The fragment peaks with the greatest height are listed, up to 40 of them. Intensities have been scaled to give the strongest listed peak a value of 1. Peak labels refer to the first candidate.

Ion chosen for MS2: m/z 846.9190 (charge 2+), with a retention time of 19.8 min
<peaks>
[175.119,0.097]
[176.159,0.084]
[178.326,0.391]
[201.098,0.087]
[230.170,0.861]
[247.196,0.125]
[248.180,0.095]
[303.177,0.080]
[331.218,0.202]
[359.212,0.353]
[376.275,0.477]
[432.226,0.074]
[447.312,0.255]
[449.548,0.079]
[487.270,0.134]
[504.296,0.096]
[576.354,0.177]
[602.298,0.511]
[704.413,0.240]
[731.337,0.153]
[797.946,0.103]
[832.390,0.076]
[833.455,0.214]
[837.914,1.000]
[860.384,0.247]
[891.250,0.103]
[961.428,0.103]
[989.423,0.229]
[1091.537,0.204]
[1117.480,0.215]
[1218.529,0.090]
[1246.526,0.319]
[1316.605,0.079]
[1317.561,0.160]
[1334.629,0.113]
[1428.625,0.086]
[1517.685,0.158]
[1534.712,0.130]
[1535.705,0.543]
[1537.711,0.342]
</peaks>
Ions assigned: 837.914 prec-18^2+, 230.170 tag ion, 602.298 b3, 376.275 y1, 359.212 b1, 1246.526 b8, 447.312 y2, 860.384 b5, 704.413 y4, 989.423 b6, 1117.480 b7, 833.455 y5, 1091.537 y7, 331.218 a1, 576.354 y3, 1317.561 b9, 731.337 b4, 487.270 b2, 1334.629 y9, 961.428 a6, 1218.529 a8, 1316.605 y9-18, 832.390 a5
Best hit: [+229.1629]-EQDEEEQEAK[+229.1629]
Chance of being right: 75%
Runners-up: anything else (25%)
Observed mass: 1691.823 Da

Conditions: Sample origin: Mus musculus. Sample conditions: strain: C57BL/6J; material: quadriceps muscle; extract: TiO2 phosphopeptide enrichment (acetyl-lysine flow-through); sex: female; mixed groups: young, aged, aged + Corylin, pooled reference. The sample was digested using trypsin. Measurements were performed with Orbitrap Fusion Lumos as the instrument.